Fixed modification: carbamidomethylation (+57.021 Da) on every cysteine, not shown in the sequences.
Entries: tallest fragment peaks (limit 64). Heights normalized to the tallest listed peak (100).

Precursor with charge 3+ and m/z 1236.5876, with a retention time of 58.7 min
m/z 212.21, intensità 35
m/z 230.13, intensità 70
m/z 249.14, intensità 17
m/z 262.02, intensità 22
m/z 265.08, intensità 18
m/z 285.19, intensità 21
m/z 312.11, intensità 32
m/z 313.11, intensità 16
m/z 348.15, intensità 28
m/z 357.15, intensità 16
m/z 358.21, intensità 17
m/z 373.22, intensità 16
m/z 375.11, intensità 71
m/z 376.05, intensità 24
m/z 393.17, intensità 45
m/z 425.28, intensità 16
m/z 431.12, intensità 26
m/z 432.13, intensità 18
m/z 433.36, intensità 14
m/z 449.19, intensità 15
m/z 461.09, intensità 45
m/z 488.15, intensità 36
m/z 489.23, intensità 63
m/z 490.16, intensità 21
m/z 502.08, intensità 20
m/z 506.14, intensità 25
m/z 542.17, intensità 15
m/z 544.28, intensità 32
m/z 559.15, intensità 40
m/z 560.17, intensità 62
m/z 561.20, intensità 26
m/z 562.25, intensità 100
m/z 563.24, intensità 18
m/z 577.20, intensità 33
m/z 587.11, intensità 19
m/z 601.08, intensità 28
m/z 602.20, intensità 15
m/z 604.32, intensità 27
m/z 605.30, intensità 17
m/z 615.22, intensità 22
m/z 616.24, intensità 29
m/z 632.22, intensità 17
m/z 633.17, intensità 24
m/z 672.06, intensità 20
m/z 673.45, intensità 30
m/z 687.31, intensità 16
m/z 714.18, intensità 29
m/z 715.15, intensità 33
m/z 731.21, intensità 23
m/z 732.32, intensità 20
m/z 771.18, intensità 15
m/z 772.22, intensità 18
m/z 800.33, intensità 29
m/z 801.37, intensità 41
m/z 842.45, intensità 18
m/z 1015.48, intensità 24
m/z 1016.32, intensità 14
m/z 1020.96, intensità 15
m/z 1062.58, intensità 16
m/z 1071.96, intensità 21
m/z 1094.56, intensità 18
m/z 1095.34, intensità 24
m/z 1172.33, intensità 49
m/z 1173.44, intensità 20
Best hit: QTYIALGNMMTAAAQIGVDSCPIEGFQYDHIHR [0.90]
PTMs: only the fixed ones
Molecular formula: C161H247N45O50S3
Theoretical neutral mass: 3706.7331 Da
Precursor error: +2.1 ppm
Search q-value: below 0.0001
Source protein: Putative NAD(P)H nitroreductase YfkO (yfkO, O34475)
Taxon: Bacillus subtilis
Neutral mass: 3706.741 Da
Assignments:
312.11	y(2)
425.28	y(3)
562.25	y(4)
1172.33	y(9)
1015.48	y(17) 2+
1071.96	y(18) 2+
715.15	y(18) 3+
230.13	b(2)
393.17	b(3)
506.14	b(4)
577.20	b(5)
544.28	y(4)-H2O
375.11	b(3)-H2O
488.15	b(4)-H2O
560.17	b(5)-NH3
561.20	b(5)-NH3 M+1
563.24	y(4) M+1
1173.44	y(9) M+1

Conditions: Organism: Bacillus subtilis subsp. subtilis NCIB 3610 = ATCC 6051 = DSM 10. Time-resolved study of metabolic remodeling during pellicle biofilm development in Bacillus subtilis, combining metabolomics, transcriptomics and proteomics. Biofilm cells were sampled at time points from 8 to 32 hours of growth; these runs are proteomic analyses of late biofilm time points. Sample conditions: strain: NCIB 3610; material: pellicle biofilm cells; time: 28 h. Peptides were generated by digestion with trypsin. Fragment ions were generated by HCD. Expect fragment mass errors of up to 0.5 m/z.